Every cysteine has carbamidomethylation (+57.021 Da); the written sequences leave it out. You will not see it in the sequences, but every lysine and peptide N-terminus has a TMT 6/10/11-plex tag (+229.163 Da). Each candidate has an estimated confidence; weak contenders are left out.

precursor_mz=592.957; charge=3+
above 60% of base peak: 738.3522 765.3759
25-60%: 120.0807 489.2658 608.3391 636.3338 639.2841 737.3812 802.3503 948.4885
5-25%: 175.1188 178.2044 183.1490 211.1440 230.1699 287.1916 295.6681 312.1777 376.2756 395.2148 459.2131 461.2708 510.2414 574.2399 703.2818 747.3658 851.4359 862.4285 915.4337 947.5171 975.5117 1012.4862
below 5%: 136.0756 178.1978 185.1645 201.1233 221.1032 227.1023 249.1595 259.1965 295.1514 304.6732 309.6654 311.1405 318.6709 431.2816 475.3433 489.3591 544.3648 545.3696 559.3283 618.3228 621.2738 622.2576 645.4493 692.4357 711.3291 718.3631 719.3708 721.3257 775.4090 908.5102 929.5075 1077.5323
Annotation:
b4: 765.38
y6-CH4SO: 738.35
b2: 489.27
b3: 636.33
a3: 608.34
y8-CH4SO: 948.49
y5-CH4SO: 639.28
imm F: 120.08
y6: 802.35
a4: 737.38
int PI-CO: 183.15
y3-CH4SO: 395.21
y5: 703.28
y7-CH4SO: 851.44
y1: 175.12
b1: 287.19
y4-CH4SO: 510.24
a2: 461.27
whole tag: 230.17
b5: 862.43
y4: 574.24
b6: 975.51
y2: 312.18
y8: 1012.49
b4-H2O: 747.37
y3: 459.21
int PI: 211.14
a6: 947.52
y7: 915.43
y2-NH3: 295.15
b3-H2O: 618.32
a1: 259.20
int EP: 227.10
y9-CH4SO: 1077.53
Putative IDs:
1) GW(ox)FEPIVEDM(ox)HR (probable, 90%)
Modified residues: oxidation on W2 and oxidation on M10 | Elemental formula: C77[13C]4H118N19[15N]O23S | Theoretical neutral mass: 1775.8504 Da | Cleavages seen: 11 of 11 | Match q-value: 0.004 | From protein: Apolipoprotein E (Apoe, P08226)

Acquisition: The biological material was derived from Mus musculus. Digestion enzyme: trypsin. Data were collected with HCD fragmentation on Orbitrap Fusion Lumos.